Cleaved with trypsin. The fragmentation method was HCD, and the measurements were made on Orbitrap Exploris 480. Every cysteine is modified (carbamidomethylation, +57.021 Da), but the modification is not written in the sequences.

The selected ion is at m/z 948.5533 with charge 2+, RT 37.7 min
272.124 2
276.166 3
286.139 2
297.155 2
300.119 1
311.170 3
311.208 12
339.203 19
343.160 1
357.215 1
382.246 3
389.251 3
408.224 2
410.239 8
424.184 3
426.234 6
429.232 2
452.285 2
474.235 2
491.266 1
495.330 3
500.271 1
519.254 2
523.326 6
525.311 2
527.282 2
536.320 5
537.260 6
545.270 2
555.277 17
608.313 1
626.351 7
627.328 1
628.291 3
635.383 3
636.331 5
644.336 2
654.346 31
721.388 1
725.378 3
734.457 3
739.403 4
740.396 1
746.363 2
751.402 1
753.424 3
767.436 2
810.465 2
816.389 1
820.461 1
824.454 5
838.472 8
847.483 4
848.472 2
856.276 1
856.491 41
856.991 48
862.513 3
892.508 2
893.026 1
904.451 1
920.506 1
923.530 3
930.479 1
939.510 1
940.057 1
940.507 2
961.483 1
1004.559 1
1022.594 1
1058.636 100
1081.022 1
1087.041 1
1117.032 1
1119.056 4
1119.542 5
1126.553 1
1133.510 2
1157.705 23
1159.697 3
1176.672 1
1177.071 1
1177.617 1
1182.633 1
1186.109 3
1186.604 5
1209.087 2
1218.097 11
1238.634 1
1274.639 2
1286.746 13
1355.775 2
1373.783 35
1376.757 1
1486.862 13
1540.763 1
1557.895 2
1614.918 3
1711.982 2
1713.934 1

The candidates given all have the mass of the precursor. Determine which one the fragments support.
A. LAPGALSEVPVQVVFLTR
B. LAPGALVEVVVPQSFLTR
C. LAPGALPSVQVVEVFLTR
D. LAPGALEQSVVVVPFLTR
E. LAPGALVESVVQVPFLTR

Answer: A

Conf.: very high
Ions assigned:
276.166	y2
297.155	internal APGA
311.208	a4
339.203	b4
382.246	a5
389.251	y3
410.239	b5
426.234	internal PGALS
429.232	internal LSEV
495.330	a6
523.326	b6
536.320	y4
555.277	internal PGALSE
635.383	y5
721.388	b8-H2O
734.457	y6
739.403	b8
820.461	b9-H2O
838.472	b9
847.483	y16-H2O^2
856.491	y16^2
856.991	y16^2 iso1
862.513	y7
1058.636	y9
1157.705	y10
1286.746	y11
1355.775	y12-H2O
1373.783	y12
1486.862	y13
1557.895	y14
1614.918	y15
1711.982	y16
Probably co-isolated: TSEPNVYAVGDIIPTPM(ox)LAHMASAECVVAVEHIAGK, charge 4, m/z 949.22; its peaks: y5 525.311, b6 628.291, y7 753.424, y9 923.530, y10 1022.594, b11 1133.510, y11 1182.633